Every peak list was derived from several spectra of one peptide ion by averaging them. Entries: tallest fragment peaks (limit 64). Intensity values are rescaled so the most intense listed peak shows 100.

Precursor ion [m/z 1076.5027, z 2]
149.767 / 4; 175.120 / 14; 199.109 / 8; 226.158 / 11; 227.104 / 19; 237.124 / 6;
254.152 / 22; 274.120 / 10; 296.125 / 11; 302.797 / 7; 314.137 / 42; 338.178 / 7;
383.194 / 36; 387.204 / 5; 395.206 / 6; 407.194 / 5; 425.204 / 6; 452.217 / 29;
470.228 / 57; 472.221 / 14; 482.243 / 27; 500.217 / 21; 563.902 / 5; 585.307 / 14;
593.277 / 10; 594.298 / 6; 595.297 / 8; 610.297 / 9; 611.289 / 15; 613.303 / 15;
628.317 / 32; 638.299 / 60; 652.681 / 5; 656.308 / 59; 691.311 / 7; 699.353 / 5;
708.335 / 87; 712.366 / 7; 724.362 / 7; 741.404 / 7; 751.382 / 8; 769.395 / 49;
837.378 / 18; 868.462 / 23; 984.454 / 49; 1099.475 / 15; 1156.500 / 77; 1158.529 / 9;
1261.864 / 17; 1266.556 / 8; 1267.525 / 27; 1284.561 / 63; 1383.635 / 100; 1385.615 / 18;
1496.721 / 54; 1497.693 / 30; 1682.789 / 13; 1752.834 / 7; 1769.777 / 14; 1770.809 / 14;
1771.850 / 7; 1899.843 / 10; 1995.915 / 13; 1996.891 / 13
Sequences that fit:
* [+57.0215]-VPESWIVQGDFEPESGYR (99%)
Calculated monoisotopic mass: 2150.9909 Da; Explained intensity: 84%; Backbone bonds with an ion: 17 of 17; Source protein: HTH-type transcriptional repressor PurR (purR, P0ACP7); Location: 211-228; Stretches of unproven order: none
Ions assigned:
y1+	175.120
int(PE-CO)	199.109
a2+	226.158
int(PE)	227.104
b2+	254.152
int(SW)	274.120
int(PES-H2O)	296.125
int(PES)	314.137
y2+	338.178
b3+	383.194
int(SWI)	387.204
y3+	395.206
b4-H2O+	452.217
b4+	470.228
y4+	482.243
int(PESW)	500.217
y5-H2O+	593.277
y5+	611.289
int(PESWI)	613.303
a5+	628.317
b5-H2O+	638.299
b5+	656.308
y6-NH3+	691.311
y6+	708.335
int(PESWIV)	712.366
a6+	741.404
b6-H2O+	751.382
b6+	769.395
y7+	837.378
b7+	868.462
y8+	984.454
y9+	1099.475
y10+	1156.500
y11-H2O+	1266.556
y11-NH3+	1267.525
y11+	1284.561
y12+	1383.635
y13+	1496.721
y14+	1682.789
y17+	1995.915
y17+ M+1	1996.891

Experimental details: The sample was taken from Escherichia coli. The method of fragmentation was HCD.